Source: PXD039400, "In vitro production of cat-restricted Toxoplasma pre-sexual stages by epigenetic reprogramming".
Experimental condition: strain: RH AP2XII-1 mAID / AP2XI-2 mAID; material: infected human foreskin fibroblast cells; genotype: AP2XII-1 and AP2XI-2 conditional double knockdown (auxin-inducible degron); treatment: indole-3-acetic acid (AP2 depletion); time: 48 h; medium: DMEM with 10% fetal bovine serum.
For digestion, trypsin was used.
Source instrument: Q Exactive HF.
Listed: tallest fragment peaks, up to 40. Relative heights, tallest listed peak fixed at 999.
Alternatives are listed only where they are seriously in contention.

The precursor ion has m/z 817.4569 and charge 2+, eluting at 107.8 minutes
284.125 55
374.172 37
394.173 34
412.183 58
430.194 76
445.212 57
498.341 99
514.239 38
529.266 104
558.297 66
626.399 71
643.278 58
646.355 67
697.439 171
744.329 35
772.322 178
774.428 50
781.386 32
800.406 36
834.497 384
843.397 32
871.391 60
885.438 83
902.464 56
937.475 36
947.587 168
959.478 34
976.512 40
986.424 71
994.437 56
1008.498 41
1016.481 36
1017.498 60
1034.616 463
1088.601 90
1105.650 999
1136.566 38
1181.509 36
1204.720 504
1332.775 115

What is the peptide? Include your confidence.
[+42.0106]-ASTQVASLHAQPLLR
Confidence: confident
Close rivals: none close

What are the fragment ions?
284.125	b(3)-H2O
412.183	b(4)-H2O
430.194	b(4)
498.341	y(4)
529.266	b(5)
626.399	y(5)
697.439	y(6)
834.497	y(7)
937.475	b(9)
947.587	y(8)
1034.616	y(9)
1105.650	y(10)
1136.566	b(11)
1204.720	y(11)
1332.775	y(12)
Likely interfering peptide: NRQDEEVDEDDMLRLEEEDQQEQTLR [z=4] - b(4) 514.239, b(5) 643.278, y(5) 646.355, b(6) 772.322, b(7) 871.391, b(8) 986.424, y(8) 1017.498